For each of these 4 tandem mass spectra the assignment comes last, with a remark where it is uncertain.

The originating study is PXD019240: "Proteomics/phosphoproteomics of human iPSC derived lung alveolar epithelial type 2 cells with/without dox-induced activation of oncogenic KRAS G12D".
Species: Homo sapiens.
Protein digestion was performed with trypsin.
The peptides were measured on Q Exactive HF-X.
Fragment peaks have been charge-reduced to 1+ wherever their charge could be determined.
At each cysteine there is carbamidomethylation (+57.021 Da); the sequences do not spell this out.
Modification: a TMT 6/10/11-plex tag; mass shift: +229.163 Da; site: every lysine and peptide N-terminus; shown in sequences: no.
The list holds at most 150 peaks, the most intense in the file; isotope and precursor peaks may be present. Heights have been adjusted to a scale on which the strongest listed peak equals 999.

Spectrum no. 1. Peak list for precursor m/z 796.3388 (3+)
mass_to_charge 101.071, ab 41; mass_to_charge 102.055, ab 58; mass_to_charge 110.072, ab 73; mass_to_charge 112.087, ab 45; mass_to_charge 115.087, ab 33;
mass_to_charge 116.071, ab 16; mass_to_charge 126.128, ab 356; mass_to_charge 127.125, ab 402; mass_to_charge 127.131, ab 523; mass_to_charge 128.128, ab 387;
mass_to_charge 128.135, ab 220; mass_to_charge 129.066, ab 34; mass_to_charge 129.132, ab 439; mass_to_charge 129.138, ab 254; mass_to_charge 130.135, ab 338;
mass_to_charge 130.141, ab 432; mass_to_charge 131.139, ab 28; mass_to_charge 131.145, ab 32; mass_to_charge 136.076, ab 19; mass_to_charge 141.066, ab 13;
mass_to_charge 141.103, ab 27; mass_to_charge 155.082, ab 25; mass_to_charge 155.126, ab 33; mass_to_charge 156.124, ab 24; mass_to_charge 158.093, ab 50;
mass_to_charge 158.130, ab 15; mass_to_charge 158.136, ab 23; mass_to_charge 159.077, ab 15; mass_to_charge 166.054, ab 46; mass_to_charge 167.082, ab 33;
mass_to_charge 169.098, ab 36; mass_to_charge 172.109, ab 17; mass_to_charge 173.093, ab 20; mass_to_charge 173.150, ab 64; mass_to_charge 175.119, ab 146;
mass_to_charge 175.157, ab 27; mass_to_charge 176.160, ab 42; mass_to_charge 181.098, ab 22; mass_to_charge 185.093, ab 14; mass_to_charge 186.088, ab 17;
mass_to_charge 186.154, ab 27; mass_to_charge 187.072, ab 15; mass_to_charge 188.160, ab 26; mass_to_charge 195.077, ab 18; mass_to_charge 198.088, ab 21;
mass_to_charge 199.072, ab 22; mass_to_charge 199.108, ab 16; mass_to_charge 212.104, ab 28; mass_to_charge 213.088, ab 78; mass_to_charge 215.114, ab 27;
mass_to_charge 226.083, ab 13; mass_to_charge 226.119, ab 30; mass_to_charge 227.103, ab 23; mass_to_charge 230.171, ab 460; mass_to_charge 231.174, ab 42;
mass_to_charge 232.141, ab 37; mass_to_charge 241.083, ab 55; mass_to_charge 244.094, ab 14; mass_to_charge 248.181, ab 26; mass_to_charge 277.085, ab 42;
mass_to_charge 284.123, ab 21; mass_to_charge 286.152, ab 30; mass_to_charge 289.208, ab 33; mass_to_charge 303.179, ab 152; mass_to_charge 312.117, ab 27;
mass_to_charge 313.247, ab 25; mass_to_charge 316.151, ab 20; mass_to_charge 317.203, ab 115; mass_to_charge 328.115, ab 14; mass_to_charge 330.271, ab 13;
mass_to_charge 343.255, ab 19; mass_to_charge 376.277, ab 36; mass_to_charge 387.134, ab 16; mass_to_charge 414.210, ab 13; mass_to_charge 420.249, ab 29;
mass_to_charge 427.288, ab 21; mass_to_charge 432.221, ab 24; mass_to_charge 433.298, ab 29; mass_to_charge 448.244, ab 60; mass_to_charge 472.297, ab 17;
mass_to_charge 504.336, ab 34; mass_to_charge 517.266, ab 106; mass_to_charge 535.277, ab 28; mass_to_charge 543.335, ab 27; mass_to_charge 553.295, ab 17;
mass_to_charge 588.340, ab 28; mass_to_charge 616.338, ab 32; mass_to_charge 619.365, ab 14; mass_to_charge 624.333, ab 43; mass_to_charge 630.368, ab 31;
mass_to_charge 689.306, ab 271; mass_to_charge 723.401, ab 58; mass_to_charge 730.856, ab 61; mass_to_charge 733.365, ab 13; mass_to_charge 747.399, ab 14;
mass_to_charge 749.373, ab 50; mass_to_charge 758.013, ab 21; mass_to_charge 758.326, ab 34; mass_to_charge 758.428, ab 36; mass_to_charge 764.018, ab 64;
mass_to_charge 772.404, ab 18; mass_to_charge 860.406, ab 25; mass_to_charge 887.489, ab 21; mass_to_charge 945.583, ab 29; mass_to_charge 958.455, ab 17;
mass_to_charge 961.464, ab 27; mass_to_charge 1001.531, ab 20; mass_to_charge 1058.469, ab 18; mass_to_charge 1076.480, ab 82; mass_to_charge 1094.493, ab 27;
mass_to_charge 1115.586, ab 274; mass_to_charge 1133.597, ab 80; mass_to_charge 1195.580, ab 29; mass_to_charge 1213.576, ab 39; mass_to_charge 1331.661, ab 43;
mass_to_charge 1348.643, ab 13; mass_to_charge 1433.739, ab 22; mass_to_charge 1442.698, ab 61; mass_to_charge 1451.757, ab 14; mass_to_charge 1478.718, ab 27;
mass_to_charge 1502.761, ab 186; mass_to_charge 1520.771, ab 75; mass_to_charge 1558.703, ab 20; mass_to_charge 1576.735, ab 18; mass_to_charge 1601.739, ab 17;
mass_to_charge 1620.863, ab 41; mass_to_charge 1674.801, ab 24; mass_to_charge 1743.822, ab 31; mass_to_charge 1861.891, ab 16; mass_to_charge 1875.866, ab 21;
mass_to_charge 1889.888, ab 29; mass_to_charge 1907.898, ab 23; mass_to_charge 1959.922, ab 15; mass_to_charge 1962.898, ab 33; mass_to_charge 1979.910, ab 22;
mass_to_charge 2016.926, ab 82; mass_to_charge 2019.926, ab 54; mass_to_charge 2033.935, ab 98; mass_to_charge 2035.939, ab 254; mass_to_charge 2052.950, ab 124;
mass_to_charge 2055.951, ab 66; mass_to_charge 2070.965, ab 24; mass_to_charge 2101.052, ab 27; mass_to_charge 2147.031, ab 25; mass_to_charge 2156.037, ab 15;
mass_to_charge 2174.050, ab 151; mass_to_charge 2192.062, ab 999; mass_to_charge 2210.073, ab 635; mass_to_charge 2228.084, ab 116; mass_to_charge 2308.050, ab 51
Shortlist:
1. SMS(ph)VDETDKS(ph)PCEAGR [0.90]
2. SMSVDET(ph)DKS(ph)PCEAGR [0.05]
Explained intensity: 51%
Ions assigned for the first candidate: 102.06 is imm. E | 112.09 is imm. R-NH3 | 126.13 is reporter ion | 127.13 is reporter ion | 127.13 is reporter ion | 128.13 is reporter ion | 128.14 is reporter ion | 129.13 is reporter ion | 129.14 is reporter ion | 130.14 is reporter ion | 130.14 is reporter ion | 131.14 is reporter ion | 131.15 is reporter ion | 158.09 is y1-NH3+ | 175.12 is y1+ | 215.11 is y2-NH3+ | 230.17 is tag ion | 231.17 is tag ion iso1 | 232.14 is y2+ | 286.15 is y3-NH3+ | 289.21 is a1+ | 303.18 is y3+ | 317.20 is b1+ | 387.13 is internal PCE | 414.21 is y4-H2O+ | 420.25 is a2+ | 432.22 is y4+ | 448.24 is b2+ | 517.27 is b3-H3PO4+ | 616.34 is b4-H3PO4+ | 689.31 is y6+ | 730.86 is y11-H3PO4++ | 758.33 is y7-H3PO4+ | 860.41 is b6-H3PO4+ | 1076.48 is b8-H3PO4+ | 1115.59 is y8-H3PO4+ | 1331.66 is y10-H3PO4+ | 1433.74 is b9-H3PO4+ | 1674.80 is y13-H3PO4+

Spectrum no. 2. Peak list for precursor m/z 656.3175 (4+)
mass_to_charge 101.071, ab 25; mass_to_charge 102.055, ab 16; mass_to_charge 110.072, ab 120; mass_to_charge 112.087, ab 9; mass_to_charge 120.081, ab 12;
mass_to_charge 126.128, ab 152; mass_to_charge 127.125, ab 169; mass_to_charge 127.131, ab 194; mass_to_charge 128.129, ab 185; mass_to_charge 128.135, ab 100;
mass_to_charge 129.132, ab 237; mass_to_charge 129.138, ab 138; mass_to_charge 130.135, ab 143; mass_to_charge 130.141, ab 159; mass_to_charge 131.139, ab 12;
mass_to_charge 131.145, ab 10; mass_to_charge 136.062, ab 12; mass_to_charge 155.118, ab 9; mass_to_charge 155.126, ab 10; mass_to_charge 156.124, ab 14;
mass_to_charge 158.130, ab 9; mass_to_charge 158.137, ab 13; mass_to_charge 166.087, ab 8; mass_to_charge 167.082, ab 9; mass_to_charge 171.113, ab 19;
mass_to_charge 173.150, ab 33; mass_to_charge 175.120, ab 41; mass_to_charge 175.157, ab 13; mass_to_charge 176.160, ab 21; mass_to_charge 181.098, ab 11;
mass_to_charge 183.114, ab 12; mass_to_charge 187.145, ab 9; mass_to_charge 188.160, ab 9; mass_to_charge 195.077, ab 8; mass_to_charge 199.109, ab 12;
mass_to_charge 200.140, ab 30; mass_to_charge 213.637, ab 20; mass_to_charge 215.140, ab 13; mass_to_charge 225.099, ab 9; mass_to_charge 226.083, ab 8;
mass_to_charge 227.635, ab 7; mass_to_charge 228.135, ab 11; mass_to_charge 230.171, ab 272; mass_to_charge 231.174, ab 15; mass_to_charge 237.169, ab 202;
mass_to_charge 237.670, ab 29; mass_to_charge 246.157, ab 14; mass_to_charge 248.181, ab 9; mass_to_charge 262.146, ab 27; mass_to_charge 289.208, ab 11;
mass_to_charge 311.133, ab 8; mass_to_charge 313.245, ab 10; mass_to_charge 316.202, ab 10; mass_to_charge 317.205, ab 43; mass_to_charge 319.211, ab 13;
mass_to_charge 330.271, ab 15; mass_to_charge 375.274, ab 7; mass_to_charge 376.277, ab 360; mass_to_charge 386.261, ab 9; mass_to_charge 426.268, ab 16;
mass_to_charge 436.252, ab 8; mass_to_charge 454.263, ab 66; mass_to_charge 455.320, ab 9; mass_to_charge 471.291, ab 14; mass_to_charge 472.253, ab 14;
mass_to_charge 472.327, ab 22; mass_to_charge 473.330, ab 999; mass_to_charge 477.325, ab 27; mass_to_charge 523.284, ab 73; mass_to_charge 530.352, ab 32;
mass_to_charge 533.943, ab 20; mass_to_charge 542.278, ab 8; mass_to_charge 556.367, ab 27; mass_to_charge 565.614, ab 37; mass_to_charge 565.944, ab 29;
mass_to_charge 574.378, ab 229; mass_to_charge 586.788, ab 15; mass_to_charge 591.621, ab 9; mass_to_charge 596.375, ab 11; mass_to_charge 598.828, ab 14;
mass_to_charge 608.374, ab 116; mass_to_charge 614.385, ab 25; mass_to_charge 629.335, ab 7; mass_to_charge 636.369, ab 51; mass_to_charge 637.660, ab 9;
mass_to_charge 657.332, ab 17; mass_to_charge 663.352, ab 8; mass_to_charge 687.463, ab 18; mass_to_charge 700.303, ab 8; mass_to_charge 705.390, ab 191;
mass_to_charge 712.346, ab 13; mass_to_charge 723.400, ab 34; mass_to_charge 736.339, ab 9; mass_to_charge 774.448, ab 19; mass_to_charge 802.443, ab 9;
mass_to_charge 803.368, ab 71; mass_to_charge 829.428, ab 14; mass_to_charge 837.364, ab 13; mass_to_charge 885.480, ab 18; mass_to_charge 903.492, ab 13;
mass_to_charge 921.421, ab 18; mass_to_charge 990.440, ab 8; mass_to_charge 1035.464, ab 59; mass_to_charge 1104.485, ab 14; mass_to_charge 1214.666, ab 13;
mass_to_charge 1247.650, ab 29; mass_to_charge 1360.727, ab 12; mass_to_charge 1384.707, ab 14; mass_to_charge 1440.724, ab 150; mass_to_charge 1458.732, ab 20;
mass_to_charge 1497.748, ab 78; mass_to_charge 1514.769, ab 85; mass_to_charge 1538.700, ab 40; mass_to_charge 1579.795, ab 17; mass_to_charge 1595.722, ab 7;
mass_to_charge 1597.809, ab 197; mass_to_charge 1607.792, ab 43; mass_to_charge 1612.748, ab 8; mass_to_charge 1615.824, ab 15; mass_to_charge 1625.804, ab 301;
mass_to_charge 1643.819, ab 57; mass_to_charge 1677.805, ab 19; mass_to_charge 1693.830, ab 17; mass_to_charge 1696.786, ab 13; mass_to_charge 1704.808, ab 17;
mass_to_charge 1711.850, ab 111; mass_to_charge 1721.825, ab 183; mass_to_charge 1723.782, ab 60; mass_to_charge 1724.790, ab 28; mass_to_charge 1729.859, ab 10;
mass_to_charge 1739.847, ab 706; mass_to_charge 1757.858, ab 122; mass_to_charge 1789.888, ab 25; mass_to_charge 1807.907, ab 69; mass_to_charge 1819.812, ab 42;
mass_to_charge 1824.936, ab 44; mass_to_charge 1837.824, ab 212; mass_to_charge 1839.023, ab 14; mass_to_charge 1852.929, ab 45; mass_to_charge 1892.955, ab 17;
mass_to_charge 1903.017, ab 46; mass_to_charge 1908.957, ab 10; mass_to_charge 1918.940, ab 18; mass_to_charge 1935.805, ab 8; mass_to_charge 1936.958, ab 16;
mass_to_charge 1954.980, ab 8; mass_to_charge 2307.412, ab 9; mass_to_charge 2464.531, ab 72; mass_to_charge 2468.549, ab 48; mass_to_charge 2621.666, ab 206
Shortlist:
1. SHS(ph)LS(ph)PTHREDGQNITPK [0.50]
2. SHS(ph)LSPT(ph)HREDGQNITPK [0.45]
Ions assigned for the first candidate: 101.07 is imm. Q | 102.06 is imm. E | 110.07 is imm. H | 112.09 is imm. R-NH3 | 126.13 is reporter ion | 127.13 is reporter ion | 127.13 is reporter ion | 128.13 is reporter ion | 128.14 is reporter ion | 129.13 is reporter ion | 129.14 is reporter ion | 130.14 is reporter ion | 130.14 is reporter ion | 131.14 is reporter ion | 131.15 is reporter ion | 227.64 is b2++ | 230.17 is tag ion | 231.17 is tag ion iso1 | 237.17 is y2++ | 237.67 is y2++ iso1 | 262.15 is b3-H3PO4++ | 289.21 is a1+ | 311.13 is b3++ | 317.21 is b1+ | 376.28 is y1+ | 426.27 is a2+ | 436.25 is b2-H2O+ | 454.26 is b2+ | 455.32 is y2-H2O+ | 473.33 is y2+ | 523.28 is b3-H3PO4+ | 556.37 is y3-H2O+ | 574.38 is y3+ | 636.37 is b4-H3PO4+ | 687.46 is y4+ | 712.35 is b10-H3PO4++ | 736.34 is internal PTHRED | 803.37 is b5-H3PO4+ | 1538.70 is b11-H3PO4+ | 1595.72 is b12-H3PO4+ | 1723.78 is b13-H3PO4+ | 1724.79 is b13-H3PO4+ iso1 | 1837.82 is b14-H3PO4+ | 1935.81 is b14+

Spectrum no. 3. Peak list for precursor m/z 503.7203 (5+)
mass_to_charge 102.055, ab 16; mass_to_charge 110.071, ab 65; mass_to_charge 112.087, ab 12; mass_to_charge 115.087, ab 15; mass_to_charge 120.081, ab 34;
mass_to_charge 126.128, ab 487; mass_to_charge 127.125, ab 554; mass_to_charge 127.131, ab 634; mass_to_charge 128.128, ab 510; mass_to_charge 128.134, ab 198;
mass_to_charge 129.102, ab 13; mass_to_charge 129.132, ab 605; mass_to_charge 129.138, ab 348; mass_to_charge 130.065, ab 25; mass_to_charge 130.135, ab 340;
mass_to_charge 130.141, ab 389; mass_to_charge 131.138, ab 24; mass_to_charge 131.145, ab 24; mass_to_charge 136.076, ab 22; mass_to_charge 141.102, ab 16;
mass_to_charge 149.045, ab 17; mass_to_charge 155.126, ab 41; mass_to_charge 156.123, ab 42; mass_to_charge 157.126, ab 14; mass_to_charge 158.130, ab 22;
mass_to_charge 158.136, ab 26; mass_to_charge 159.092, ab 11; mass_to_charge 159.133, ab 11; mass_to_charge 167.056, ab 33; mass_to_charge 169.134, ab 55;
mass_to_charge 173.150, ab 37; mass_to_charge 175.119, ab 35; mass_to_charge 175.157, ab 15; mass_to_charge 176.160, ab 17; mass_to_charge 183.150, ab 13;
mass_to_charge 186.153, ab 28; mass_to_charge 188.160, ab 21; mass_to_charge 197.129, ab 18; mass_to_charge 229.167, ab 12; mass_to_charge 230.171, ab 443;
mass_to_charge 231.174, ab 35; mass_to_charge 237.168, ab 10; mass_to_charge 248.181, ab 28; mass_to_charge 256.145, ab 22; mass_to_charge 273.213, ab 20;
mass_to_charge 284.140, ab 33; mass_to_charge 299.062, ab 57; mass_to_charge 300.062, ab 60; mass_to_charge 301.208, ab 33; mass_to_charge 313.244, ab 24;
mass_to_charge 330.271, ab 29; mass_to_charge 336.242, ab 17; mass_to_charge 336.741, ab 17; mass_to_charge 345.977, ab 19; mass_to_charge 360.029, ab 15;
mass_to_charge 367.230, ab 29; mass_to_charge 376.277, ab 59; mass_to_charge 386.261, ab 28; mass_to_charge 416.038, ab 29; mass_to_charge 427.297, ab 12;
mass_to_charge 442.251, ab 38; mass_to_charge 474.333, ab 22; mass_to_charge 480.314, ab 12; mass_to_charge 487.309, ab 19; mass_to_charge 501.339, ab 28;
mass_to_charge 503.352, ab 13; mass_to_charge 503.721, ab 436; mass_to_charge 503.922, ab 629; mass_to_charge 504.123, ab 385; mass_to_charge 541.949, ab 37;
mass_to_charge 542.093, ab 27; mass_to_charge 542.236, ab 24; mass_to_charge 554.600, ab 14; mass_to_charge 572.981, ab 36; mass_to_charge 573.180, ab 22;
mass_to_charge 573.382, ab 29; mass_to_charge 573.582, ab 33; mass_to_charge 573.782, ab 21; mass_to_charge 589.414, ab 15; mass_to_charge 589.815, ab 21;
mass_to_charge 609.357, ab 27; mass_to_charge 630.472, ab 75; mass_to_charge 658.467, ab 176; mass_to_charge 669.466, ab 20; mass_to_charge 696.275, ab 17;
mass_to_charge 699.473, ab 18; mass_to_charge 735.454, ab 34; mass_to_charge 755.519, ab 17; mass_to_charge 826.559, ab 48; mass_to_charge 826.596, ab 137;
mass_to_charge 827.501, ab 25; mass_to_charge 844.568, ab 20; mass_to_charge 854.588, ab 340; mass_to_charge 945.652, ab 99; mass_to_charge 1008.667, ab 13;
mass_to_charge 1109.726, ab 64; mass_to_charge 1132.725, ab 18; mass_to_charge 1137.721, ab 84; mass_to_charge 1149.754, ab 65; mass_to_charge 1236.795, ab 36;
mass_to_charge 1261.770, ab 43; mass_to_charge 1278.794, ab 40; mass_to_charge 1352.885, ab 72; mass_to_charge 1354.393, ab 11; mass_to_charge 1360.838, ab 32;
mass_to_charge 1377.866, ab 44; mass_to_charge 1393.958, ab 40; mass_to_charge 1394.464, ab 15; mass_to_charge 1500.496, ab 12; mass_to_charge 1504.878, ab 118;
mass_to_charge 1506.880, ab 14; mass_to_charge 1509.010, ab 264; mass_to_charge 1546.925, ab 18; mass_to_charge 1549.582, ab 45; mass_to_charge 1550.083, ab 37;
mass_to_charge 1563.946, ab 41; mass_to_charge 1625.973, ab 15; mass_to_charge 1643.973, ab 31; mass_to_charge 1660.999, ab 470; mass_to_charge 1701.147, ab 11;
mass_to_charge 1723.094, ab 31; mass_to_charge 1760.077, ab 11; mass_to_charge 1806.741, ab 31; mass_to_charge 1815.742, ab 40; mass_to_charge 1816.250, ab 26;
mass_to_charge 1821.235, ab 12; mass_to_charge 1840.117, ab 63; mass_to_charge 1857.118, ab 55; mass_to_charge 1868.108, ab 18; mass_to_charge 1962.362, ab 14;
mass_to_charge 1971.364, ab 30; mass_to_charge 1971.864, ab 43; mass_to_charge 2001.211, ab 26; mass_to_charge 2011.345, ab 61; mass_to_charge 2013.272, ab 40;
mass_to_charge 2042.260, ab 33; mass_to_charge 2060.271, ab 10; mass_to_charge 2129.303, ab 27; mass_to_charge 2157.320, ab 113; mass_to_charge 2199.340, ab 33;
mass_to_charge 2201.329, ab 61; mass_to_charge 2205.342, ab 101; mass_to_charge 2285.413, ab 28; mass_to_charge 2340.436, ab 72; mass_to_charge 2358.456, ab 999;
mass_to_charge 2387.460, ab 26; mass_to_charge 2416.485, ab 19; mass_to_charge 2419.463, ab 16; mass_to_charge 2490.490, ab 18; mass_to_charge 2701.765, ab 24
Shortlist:
1. AKPVPWVEKYRPK [0.99]
Explained intensity: 65%; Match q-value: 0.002
Ions assigned: 102.06 is imm. E | 112.09 is imm. R-NH3 | 126.13 is reporter ion | 127.13 is reporter ion | 127.13 is reporter ion | 128.13 is reporter ion | 128.13 is reporter ion | 129.13 is reporter ion | 129.14 is reporter ion | 130.14 is reporter ion | 130.14 is reporter ion | 131.14 is reporter ion | 131.15 is reporter ion | 136.08 is imm. Y | 159.09 is imm. W | 230.17 is tag ion | 231.17 is tag ion iso1 | 237.17 is y2++ | 273.21 is a1+ | 301.21 is b1+ | 376.28 is y1+ | 503.72 is precursor^5 | 503.92 is precursor^5 iso1 | 504.12 is precursor^5 iso2 | 630.47 is a2+ | 658.47 is b2+ | 755.52 is b3+ | 826.60 is a4+ | 854.59 is b4+ | 1109.73 is a6+ | 1132.73 is y5-NH3+ | 1137.72 is b6+ | 1149.75 is y5+ | 1236.80 is b7+ | 1261.77 is y6-NH3+ | 1278.79 is y6+ | 1360.84 is y7-NH3+ | 1377.87 is y7+ | 1546.93 is y8-NH3+ | 1563.95 is y8+ | 1643.97 is y9-NH3+ | 1661.00 is y9+ | 1723.09 is b9+ | 1760.08 is y10+ | 1857.12 is y11+ | 2042.26 is b11+

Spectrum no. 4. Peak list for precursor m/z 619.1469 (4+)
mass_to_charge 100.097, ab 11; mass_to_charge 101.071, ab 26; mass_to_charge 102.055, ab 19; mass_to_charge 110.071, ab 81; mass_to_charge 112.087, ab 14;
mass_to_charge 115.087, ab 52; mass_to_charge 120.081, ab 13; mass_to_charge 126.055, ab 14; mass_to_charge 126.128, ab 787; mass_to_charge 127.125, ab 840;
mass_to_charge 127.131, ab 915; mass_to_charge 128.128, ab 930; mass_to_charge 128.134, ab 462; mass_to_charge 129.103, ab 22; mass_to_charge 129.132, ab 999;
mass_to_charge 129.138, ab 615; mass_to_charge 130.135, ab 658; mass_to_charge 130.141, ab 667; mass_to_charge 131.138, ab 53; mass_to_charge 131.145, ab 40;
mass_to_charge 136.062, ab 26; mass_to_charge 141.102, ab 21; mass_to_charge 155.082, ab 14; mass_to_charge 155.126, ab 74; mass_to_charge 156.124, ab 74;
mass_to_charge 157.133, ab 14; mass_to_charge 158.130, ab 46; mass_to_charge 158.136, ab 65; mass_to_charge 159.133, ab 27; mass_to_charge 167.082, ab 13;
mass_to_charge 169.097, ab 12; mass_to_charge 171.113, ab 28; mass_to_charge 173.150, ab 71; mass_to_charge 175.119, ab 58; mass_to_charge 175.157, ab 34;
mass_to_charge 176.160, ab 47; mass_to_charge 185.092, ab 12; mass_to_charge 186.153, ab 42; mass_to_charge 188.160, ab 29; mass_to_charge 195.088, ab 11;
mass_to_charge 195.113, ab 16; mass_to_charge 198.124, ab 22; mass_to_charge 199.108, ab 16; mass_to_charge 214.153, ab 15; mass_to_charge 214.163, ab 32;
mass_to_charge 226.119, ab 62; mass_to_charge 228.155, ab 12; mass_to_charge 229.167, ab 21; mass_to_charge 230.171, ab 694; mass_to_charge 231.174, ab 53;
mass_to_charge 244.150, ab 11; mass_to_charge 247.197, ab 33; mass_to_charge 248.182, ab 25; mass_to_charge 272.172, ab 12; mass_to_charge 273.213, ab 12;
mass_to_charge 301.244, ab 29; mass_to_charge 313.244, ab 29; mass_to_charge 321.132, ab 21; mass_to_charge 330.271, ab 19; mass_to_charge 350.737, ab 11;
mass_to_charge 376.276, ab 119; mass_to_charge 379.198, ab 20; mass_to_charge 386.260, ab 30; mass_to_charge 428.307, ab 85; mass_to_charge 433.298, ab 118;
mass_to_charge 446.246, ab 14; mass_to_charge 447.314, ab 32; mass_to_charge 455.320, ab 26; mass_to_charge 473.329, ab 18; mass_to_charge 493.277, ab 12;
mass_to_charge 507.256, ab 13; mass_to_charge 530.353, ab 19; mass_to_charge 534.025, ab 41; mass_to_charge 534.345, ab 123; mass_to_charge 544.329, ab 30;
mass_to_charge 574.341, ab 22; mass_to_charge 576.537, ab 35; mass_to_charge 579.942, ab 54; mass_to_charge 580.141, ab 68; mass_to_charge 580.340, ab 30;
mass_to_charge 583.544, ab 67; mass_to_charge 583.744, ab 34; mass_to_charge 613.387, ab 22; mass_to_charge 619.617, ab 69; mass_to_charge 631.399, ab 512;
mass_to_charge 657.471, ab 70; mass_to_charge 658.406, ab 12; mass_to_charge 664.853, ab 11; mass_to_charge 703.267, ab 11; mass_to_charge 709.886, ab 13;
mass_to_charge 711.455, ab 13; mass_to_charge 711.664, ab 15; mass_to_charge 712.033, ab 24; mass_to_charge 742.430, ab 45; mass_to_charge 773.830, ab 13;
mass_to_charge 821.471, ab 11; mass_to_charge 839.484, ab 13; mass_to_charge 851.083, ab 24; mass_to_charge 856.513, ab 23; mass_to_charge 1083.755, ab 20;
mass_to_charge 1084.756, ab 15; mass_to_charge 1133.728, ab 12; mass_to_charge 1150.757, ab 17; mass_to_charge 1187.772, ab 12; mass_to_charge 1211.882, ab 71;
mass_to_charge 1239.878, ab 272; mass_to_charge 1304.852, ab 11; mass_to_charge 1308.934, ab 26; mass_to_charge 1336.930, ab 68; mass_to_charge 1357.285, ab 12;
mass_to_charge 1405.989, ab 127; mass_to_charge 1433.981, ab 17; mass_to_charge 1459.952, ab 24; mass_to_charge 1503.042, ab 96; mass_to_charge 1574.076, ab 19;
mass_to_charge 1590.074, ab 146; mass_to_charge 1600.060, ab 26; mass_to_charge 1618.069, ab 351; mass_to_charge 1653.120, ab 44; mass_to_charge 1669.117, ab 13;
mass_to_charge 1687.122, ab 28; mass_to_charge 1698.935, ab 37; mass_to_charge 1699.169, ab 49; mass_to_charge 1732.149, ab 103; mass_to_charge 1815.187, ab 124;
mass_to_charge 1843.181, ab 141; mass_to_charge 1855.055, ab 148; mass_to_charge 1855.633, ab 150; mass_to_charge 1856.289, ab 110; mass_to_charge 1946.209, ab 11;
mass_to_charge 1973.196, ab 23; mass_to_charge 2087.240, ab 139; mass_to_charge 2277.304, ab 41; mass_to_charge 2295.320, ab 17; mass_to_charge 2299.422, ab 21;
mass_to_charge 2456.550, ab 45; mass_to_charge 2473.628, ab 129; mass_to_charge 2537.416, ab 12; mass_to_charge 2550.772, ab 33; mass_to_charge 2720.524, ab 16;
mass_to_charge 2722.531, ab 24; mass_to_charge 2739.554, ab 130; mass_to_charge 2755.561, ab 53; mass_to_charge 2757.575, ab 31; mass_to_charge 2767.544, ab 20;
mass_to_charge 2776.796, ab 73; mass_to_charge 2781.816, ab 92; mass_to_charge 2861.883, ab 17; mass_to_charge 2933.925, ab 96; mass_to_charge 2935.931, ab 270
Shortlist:
1. VVPKKPPPSPQPTGK [0.99]
Explained intensity: 70%; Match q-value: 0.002
Ions assigned: 101.07 is imm. Q | 126.13 is reporter ion | 127.13 is reporter ion | 127.13 is reporter ion | 128.13 is reporter ion | 128.13 is reporter ion | 129.13 is reporter ion | 129.14 is reporter ion | 130.14 is reporter ion | 130.14 is reporter ion | 131.14 is reporter ion | 131.15 is reporter ion | 230.17 is tag ion | 231.17 is tag ion iso1 | 301.24 is a1+ | 376.28 is y1+ | 379.20 is internal PPPS | 428.31 is b2+ | 433.30 is y2+ | 507.26 is internal PPSPQ | 534.35 is y3+ | 613.39 is y4-H2O+ | 631.40 is y4+ | 742.43 is y5-NH3+ | 839.48 is y6-NH3+ | 856.51 is y6+ | 1211.88 is a5+ | 1239.88 is b5+ | 1308.93 is a6+ | 1336.93 is b6+ | 1405.99 is a7+ | 1433.98 is b7+ | 1590.07 is a9+ | 1600.06 is b9-H2O+ | 1618.07 is b9+ | 1815.19 is a11+ | 1843.18 is b11+